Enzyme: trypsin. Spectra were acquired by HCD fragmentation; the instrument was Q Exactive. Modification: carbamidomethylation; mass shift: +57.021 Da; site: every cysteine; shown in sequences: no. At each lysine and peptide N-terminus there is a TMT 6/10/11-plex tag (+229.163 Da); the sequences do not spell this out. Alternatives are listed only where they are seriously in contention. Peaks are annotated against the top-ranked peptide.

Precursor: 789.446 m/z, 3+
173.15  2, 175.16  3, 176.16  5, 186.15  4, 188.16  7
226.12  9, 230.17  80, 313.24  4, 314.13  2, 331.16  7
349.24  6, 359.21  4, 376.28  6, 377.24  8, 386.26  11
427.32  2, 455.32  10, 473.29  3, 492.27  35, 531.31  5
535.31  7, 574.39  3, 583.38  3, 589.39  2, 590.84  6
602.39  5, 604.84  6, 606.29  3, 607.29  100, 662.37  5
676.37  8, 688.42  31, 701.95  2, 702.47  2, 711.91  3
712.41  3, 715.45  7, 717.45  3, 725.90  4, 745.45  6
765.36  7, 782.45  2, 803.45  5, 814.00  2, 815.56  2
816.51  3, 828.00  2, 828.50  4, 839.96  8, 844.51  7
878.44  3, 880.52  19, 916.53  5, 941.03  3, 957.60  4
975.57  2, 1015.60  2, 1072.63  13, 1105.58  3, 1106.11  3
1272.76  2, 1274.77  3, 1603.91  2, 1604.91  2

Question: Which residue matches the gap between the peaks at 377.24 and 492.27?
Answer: The two peaks differ by 115.03; this matches aspartate (D), residue mass 115.03.

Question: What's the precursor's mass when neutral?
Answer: (m/z − 1.00728) × 3 = 2365.316 Da.

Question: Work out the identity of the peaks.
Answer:
331.16 y3
688.42 y4
803.45 y5
916.53 y6
1015.60 y7
880.52 y11^2+
377.24 b1
492.27 b2
607.29 b3
531.31 b5^2+
604.84 b6^2+
676.37 b7^2+
725.90 b8^2+
782.45 b9^2+
839.96 b10^2+
314.13 y3-NH3
349.24 a1
226.12 internal-PQ
427.32 internal-PK-CO
455.32 internal-PK
473.29 internal-DK
583.38 internal-KPQ
602.39 internal-PKF
745.45 internal-PKFE[Methyl]
844.51 internal-PKFE[Methyl]V
957.60 internal-PKFE[Methyl]VI
230.17 cleaved tag

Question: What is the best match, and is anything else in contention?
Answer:
* FDDPKFE[Methyl]VIDKPQS (0.90)

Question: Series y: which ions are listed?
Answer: y3, y4, y5, y6, y7 and y11.

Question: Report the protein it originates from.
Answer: ATP synthase peripheral stalk subunit F6, mitochondrial (Atp5pf, P97450), residues 95 to 108.

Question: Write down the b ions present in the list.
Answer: b1, b2, b3, b5, b6, b7, b8, b9 and b10.

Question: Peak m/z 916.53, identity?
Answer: m/z 916.53 corresponds to y6, i.e. the last 6 residues (IDKPQS), charge 1+.